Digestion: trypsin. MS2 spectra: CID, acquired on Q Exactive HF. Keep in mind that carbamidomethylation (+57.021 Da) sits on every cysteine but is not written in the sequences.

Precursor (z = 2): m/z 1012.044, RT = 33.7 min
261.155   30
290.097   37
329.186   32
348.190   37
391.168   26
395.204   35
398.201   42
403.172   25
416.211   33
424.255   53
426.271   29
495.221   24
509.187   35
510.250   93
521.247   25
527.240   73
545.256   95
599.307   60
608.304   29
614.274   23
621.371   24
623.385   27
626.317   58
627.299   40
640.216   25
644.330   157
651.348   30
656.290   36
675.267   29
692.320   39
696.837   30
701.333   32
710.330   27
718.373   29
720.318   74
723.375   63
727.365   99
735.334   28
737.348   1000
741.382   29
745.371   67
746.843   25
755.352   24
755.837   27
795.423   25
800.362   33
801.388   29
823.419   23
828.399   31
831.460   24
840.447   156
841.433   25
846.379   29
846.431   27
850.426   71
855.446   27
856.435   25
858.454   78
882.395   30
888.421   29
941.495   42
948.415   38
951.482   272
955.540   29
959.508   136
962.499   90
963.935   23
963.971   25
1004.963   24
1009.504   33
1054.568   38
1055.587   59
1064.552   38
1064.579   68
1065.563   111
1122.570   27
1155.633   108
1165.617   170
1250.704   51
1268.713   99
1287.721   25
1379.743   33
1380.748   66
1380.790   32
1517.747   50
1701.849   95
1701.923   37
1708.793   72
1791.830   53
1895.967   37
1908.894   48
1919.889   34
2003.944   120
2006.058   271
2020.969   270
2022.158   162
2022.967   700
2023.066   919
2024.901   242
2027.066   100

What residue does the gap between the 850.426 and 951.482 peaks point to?
Here the gap is 101.056, a match for threonine (T) with its residue mass of 101.048.

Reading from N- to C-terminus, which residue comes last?
K = lysine.

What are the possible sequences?
LQSSEVTLTLTIPEYSNK, probability 99%

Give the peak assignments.
737.348 -> y(6); 2023.066 -> p; 951.482 -> y(8); 1165.617 -> y(10); 644.330 -> b(6); 840.447 -> b(8)-H2O; 959.508 -> b(9); 1155.633 -> b(11)-H2O; 727.365 -> b(7)-H2O; 1268.713 -> b(12)-H2O; 545.256 -> b(5); 858.454 -> b(8); 720.318 -> y(6)-NH3; 527.240 -> b(5)-H2O; 850.426 -> y(7); 745.371 -> b(7); 626.317 -> b(6)-H2O; 398.201 -> b(4)-H2O; 941.495 -> b(9)-H2O; 627.299 -> b(6)-NH3; 1054.568 -> b(10)-H2O; 1064.552 -> y(9); 348.190 -> y(3); 1379.743 -> y(12); 416.211 -> b(4); 329.186 -> b(3); 261.155 -> y(2); 795.423 -> y(14)-H2O^2+; 841.433 -> b(8)-NH3

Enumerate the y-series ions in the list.
y2, y3, y6, y7, y8, y9, y10 and y12.

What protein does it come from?
Nuclear factor of activated T-cells, cytoplasmic 4 (Nfatc4, Q8K120), residues 639 to 656.